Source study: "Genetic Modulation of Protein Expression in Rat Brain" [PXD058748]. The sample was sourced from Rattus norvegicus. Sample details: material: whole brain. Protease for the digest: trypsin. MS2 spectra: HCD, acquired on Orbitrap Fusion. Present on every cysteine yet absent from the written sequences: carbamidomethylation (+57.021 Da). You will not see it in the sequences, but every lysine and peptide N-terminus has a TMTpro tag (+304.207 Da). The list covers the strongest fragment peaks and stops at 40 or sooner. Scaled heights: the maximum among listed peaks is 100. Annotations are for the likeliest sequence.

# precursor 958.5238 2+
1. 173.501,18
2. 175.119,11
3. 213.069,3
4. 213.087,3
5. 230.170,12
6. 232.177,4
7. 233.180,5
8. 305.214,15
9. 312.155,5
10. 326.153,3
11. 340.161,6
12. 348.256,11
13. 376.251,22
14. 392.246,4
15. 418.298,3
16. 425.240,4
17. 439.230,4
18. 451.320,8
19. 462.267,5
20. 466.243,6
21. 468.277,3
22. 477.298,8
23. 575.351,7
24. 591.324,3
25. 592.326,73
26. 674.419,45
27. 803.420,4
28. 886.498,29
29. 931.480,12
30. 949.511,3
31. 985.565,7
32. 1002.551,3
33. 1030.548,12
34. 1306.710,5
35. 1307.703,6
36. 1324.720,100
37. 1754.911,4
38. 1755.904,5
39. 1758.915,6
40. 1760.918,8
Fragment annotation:
y1 175.119
y4 462.267
y5 575.351
y6 674.419
y8 886.498
y9 985.565
y12 1324.720
b1 376.251
b2 477.298
b3 592.326
b5 803.420
b6 931.480
b7 1030.548
y12-H2O 1306.710
y12-NH3 1307.703
a1 348.256
a7 1002.551
parent-H2O++ 949.511
int DP 213.087
int VPD 312.155
int PNQ 340.161
int PDVI 425.240
int PNQV 439.230
tag ion 305.214
Sequence: ATDPNQVPDVISSIR (very strong, 99%)
Formula: C76[13C]7H139N21[15N]2O28 | Monoisotopic mass: 1915.0335 Da | Share of listed intensity explained: 81% | Bond coverage: 10 of 14 | Source protein: TBC1 domain family member 4 (Tbc1d4, D3ZGN0) | Residues: 161-175 | Organism: Rattus norvegicus | Observed mass: 1915.033 Da